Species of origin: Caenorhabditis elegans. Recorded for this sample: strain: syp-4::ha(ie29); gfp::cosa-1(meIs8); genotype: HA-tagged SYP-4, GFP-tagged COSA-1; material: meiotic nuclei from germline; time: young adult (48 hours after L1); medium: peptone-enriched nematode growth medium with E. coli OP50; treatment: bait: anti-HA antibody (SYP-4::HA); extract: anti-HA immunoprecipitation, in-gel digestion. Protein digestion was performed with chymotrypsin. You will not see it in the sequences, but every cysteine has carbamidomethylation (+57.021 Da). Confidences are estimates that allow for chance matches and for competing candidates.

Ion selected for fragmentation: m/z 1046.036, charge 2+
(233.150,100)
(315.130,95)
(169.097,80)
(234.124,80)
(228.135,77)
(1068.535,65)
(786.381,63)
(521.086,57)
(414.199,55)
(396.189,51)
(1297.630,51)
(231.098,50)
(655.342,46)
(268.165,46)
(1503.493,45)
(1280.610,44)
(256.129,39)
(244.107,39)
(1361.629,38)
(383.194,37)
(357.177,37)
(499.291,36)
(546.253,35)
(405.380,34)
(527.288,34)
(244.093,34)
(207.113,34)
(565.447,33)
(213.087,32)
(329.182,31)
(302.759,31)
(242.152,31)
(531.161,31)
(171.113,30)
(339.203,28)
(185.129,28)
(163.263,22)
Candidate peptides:
* VAGADIQMIKAEGTATATETL - 90%
Mods: none
Monoisotopic mass: 2090.0565 Da
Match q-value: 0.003
Source protein: Trifunctional enzyme subunit alpha, mitochondrial (ech-1.2, Q9GYT0)
Protein positions: 117-137
Taxon: Caenorhabditis elegans
Measured neutral mass: 2090.057 Da
Order not fixed by the main ion series: V1-A2, A4-D5, I9-E19, T20-L21
Labelled peaks: {"171.113": "b(2)", "228.135": "b(3)", "233.150": "y(2)", "244.093": "internal GAD", "315.130": "internal AGAD", "329.182": "internal KAE", "357.177": "internal DIQ", "396.189": "b(5)-H2O", "414.199": "b(5)", "499.291": "a(6)", "527.288": "b(6)", "655.342": "b(7)", "786.381": "b(8)"}